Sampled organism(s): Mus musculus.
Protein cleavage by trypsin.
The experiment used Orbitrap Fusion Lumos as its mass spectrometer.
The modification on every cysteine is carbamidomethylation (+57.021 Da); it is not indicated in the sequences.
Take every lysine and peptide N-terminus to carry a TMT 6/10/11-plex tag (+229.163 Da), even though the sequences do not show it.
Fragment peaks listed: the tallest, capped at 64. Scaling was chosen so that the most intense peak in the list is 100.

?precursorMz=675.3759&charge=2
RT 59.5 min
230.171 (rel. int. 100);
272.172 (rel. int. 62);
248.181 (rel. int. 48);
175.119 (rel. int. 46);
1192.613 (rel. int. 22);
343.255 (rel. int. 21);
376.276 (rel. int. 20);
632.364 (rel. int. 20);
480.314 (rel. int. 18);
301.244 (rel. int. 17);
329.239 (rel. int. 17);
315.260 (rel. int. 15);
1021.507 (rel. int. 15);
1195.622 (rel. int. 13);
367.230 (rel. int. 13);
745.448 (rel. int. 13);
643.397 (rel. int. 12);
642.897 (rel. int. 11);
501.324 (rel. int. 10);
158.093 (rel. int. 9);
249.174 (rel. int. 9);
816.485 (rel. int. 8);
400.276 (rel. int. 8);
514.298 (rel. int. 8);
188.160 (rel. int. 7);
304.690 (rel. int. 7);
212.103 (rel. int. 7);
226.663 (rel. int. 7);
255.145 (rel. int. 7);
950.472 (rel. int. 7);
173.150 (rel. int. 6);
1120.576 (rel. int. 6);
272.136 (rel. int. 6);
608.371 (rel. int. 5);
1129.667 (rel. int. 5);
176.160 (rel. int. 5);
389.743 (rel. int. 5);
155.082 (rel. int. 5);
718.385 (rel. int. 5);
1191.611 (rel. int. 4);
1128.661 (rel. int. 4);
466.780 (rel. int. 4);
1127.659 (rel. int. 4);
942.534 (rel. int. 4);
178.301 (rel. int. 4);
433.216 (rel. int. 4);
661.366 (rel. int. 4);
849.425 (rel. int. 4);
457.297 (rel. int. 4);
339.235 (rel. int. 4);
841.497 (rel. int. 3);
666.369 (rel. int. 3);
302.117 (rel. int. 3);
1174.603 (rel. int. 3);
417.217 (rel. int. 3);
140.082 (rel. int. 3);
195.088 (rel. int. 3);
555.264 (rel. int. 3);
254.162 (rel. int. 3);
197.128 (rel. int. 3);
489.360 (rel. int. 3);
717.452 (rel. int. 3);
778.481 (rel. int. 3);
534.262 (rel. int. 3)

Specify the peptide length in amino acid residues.
Length: 11 residues.

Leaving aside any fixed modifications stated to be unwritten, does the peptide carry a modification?
Negative.

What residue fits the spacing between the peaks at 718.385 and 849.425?
The spacing of 131.040 matches methionine (M), whose residue mass is 131.040.

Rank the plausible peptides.
VATMLATGSNR
ID confidence: 0.99

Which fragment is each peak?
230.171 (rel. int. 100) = tag ion;
272.172 (rel. int. 62) = ?;
248.181 (rel. int. 48) = ?;
175.119 (rel. int. 46) = y1;
1192.613 (rel. int. 22) = ?;
343.255 (rel. int. 21) = ?;
376.276 (rel. int. 20) = ?;
632.364 (rel. int. 20) = b4;
480.314 (rel. int. 18) = ?;
301.244 (rel. int. 17) = a1;
329.239 (rel. int. 17) = b1;
315.260 (rel. int. 15) = ?;
1021.507 (rel. int. 15) = y10;
1195.622 (rel. int. 13) = ?;
367.230 (rel. int. 13) = ?;
745.448 (rel. int. 13) = b5;
643.397 (rel. int. 12) = ?;
642.897 (rel. int. 11) = ?;
501.324 (rel. int. 10) = b3;
158.093 (rel. int. 9) = y1-NH3;
249.174 (rel. int. 9) = ?;
816.485 (rel. int. 8) = b6;
400.276 (rel. int. 8) = b2;
514.298 (rel. int. 8) = ?;
188.160 (rel. int. 7) = ?;
304.690 (rel. int. 7) = ?;
212.103 (rel. int. 7) = ?;
226.663 (rel. int. 7) = ?;
255.145 (rel. int. 7) = ?;
950.472 (rel. int. 7) = y9;
173.150 (rel. int. 6) = ?;
1120.576 (rel. int. 6) = ?;
272.136 (rel. int. 6) = y2-NH3;
608.371 (rel. int. 5) = ?;
1129.667 (rel. int. 5) = ?;
176.160 (rel. int. 5) = ?;
389.743 (rel. int. 5) = ?;
155.082 (rel. int. 5) = ?;
718.385 (rel. int. 5) = y7;
1191.611 (rel. int. 4) = ?;
1128.661 (rel. int. 4) = ?;
466.780 (rel. int. 4) = ?;
1127.659 (rel. int. 4) = ?;
942.534 (rel. int. 4) = ?;
178.301 (rel. int. 4) = ?;
433.216 (rel. int. 4) = y4;
661.366 (rel. int. 4) = ?;
849.425 (rel. int. 4) = y8;
457.297 (rel. int. 4) = ?;
339.235 (rel. int. 4) = ?;
841.497 (rel. int. 3) = ?;
666.369 (rel. int. 3) = precursor-H2O 2+;
302.117 (rel. int. 3) = ?;
1174.603 (rel. int. 3) = ?;
417.217 (rel. int. 3) = internal ATML;
140.082 (rel. int. 3) = ?;
195.088 (rel. int. 3) = ?;
555.264 (rel. int. 3) = ?;
254.162 (rel. int. 3) = ?;
197.128 (rel. int. 3) = ?;
489.360 (rel. int. 3) = ?;
717.452 (rel. int. 3) = a5;
778.481 (rel. int. 3) = ?;
534.262 (rel. int. 3) = y5

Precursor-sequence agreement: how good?
Since the calculated m/z is 675.3741, the error works out to +2.7 ppm.

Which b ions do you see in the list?
b1, b2, b3, b4, b5 and b6.